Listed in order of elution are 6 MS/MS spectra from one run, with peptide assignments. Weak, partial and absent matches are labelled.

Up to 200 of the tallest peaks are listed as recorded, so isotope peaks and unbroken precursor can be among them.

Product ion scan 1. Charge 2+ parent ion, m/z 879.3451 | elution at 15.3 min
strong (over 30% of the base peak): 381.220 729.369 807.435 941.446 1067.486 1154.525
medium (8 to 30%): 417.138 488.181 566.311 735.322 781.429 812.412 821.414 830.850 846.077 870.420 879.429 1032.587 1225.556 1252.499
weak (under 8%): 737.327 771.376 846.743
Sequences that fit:
  ADM(ox)TASGS(ph)PDYGQPHK (99%)
Precursor mass error: -0.4 ppm; Order not fixed by the main ion series: A1-A5, S6-S8, P9-D10, Y11-Q13, P14-K16
Peak annotations:
  1154.525 y11-H3PO4
  941.446 y8
  381.220 y3
  1067.486 y10-H3PO4
  729.369 y6
  1252.499 y11
  1225.556 y12-H3PO4
  488.181 b5-H2O
  737.327 y14-H3PO4++

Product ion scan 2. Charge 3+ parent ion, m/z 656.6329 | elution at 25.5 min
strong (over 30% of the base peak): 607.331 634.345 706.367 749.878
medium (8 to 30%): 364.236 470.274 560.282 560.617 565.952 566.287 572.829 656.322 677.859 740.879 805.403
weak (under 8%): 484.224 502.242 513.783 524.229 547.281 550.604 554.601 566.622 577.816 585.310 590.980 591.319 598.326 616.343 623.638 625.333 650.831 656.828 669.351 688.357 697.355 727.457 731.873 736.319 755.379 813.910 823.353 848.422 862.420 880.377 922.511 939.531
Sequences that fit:
  SSS(ph)QSGSGPSSPDSVLRPR (75%)
  S(ph)SSQSGSGPSSPDSVLRPR (15%)
  SS(ph)SQSGSGPSSPDSVLRPR (10%)
Localization is not certain.
Peak annotations, taking the likeliest candidate:
  706.367 y14++
  749.878 y15++
  634.345 y12++
  677.859 y13++
  470.274 y8++
  740.879 y15-H2O++
  364.236 y6++
  805.403 y16-NH3++
  848.422 y17-H3PO4++
  813.910 y16++
  697.355 y14-H2O++
  727.457 y6
  625.333 y12-H2O++
  513.783 y9++
  922.511 y8-NH3
  939.531 y8
  669.351 y13-NH3++

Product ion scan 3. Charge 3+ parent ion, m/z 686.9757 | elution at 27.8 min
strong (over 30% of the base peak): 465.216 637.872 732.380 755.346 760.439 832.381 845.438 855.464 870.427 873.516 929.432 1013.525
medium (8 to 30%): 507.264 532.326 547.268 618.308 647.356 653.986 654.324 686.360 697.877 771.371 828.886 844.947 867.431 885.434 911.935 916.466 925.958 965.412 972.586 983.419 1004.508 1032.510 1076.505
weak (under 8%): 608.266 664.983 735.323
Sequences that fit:
  ERTSS(ph)LTQFPPSQSEER (35%)
  ERTS(ph)SLTQFPPSQSEER (35%)
  ERT(ph)SSLTQFPPSQSEER (20%)
Localization is not certain.
Peak annotations, taking the likeliest candidate:
  929.432 y8
  832.381 y7
  465.216 y8++
  1032.510 b9-H3PO4
  885.434 b8-H3PO4
  1076.505 y9
  916.466 y16-H3PO4++
  983.419 b8
  965.412 b8-H2O
  735.323 y6

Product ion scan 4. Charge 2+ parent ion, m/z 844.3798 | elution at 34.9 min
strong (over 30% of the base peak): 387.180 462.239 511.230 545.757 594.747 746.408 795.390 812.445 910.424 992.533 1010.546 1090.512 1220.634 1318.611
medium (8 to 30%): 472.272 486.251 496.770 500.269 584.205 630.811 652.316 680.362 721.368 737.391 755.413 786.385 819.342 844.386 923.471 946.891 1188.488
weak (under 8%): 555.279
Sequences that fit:
  ISEGLPT(ph)PTKMT(ph)PR (90%)
Precursor mass error: -0.2 ppm; Order not fixed by the main ion series: I1-G4, P6-T7, P8-R14
Peak annotations:
  1090.512 y9-H3PO4
  795.390 p-H3PO4++
  1318.611 b12-H3PO4
  545.757 y9-H3PO4++
  910.424 y7
  812.445 y7-H3PO4
  387.180 b4
  594.747 y9++
  472.272 a5
  1188.488 y9
  630.811 y11-H3PO4++
  486.251 y4-H3PO4
  500.269 b5
  680.362 b7-H3PO4

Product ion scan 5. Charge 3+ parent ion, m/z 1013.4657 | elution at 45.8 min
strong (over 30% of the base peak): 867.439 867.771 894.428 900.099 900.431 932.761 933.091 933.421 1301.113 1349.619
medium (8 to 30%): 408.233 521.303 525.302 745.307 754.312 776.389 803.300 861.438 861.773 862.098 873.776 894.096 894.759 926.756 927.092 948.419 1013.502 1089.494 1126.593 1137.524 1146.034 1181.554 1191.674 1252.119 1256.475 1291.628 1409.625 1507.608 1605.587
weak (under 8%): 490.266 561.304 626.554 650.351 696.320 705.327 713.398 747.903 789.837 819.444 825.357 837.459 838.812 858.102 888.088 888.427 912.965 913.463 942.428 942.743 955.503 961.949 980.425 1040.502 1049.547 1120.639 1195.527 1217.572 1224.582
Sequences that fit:
  ELPPAAAIGATSLVAAPHS(ph)SSSS(ph)PSKDSSR (20%)
  ELPPAAAIGATSLVAAPHSS(ph)SSS(ph)PSKDSSR (15%)
  ELPPAAAIGATSLVAAPHSSSS(ph)S(ph)PSKDSSR (15%)
  ELPPAAAIGATSLVAAPHSSS(ph)SS(ph)PSKDSSR (15%)
Localization is not certain.
Peak annotations, taking the likeliest candidate:
  933.091 y28+++ iso1
  932.761 y28+++
  1301.113 y27-H3PO4++
  933.421 y28+++ iso2
  754.312 y14-H3PO4++
  1507.608 y14-H3PO4
  1089.494 y22-H3PO4++
  776.389 y7
  1146.034 y23-H3PO4++
  803.300 y14++
  1605.587 y14
  1181.554 y24-H3PO4++
  825.357 y16-H3PO4++
  490.266 b5-H2O
  789.837 y15-H3PO4++
  561.304 b6-H2O
  838.812 y15++
  980.425 y18++
  650.351 b7

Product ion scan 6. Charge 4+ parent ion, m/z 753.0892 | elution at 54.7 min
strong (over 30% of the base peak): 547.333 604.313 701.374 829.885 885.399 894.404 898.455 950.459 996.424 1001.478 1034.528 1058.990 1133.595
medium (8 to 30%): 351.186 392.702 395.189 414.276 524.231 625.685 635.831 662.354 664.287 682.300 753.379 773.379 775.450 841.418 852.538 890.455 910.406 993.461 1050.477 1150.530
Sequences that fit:
  S(ph)PDLEASLDTLENNC(cam)HVGSDIDFRPK (95%)
Precursor mass error: +1.8 ppm; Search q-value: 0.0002; Order not fixed by the main ion series: S1-L8, T10-L11, N13-C15, G18-D20, F23-K26
Peak annotations:
  894.404 y15++
  1034.528 y9
  885.399 y15-H2O++
  1058.990 y18++
  547.333 y4
  829.885 y14++
  1133.595 y10
  1001.478 y17++
  1050.477 y18-NH3++
  910.406 b9-H3PO4
  662.354 y5
  1150.530 y20-NH3++
  682.300 b7-H3PO4
  775.450 y6
  635.831 y11++
  395.189 b4-H3PO4
  524.231 b5-H3PO4

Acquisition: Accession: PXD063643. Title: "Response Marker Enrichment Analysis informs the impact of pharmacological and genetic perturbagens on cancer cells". This one is from Homo sapiens. Sample conditions: strain: P31/FUJ; material: acute myeloid leukaemia cell line cells; health: acute myeloid leukaemia; extract: phosphopeptide enrichment (TiO2). Proteins were subjected to digestion with trypsin. The instrument was Q Exactive.